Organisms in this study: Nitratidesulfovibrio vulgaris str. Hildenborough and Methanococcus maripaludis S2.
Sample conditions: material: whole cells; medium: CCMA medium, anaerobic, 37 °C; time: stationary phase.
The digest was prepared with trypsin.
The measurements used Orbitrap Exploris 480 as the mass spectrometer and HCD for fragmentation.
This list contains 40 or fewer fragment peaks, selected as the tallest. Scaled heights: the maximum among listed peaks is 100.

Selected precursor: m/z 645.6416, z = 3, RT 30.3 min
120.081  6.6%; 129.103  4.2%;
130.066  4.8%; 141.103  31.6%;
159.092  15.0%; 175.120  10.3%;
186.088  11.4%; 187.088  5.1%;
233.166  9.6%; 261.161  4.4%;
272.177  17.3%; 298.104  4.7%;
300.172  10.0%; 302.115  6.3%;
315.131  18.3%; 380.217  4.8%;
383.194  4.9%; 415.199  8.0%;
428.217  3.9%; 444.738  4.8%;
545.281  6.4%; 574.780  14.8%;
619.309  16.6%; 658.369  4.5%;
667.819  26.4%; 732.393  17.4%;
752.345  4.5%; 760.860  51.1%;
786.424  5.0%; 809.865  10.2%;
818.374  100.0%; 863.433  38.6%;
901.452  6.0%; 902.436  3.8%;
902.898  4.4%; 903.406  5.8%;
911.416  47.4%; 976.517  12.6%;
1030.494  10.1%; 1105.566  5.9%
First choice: IWDWWMEEGKNRER 0.99
Mods: none
Molecular formula: C87H123N25O24S
Monoisotopic mass: 1933.8894 Da
Precursor mass error: +7.0 ppm
Matched intensity: 59%
Cleavages seen: 8 of 13
Protein: Sulfite reductase, dissimilatory-type subunit alpha (dsvA, P45574)
Location: 365-378
Taxon: Nitratidesulfovibrio vulgaris
Neutral mass: 1933.903 Da
Matched peaks:
120.081  6.6% = none; 129.103  4.2% = none;
130.066  4.8% = none; 141.103  31.6% = none;
159.092  15.0% = imm. W; 175.120  10.3% = y1;
186.088  11.4% = none; 187.088  5.1% = none;
233.166  9.6% = none; 261.161  4.4% = none;
272.177  17.3% = a2; 298.104  4.7% = none;
300.172  10.0% = b2; 302.115  6.3% = int. WD;
315.131  18.3% = none; 380.217  4.8% = y6(2+);
383.194  4.9% = none; 415.199  8.0% = b3;
428.217  3.9% = none; 444.738  4.8% = y7(2+);
545.281  6.4% = none; 574.780  14.8% = y9(2+);
619.309  16.6% = none; 658.369  4.5% = none;
667.819  26.4% = y10(2+); 732.393  17.4% = none;
752.345  4.5% = y11-17(2+); 760.860  51.1% = y11(2+);
786.424  5.0% = none; 809.865  10.2% = y12-17(2+);
818.374  100.0% = y12(2+); 863.433  38.6% = none;
901.452  6.0% = none; 902.436  3.8% = none;
902.898  4.4% = y13-17(2+); 903.406  5.8% = y13-17(2+)+i;
911.416  47.4% = y13(2+); 976.517  12.6% = none;
1030.494  10.1% = none; 1105.566  5.9% = none
Probably mixed in: ANEIMLSLEDR (2+), giving 186.088 = b2, 315.131 = b3, 428.217 = b4, 619.309 = y5, 732.393 = y6, 863.433 = y7, 976.517 = y8, 1105.566 = y9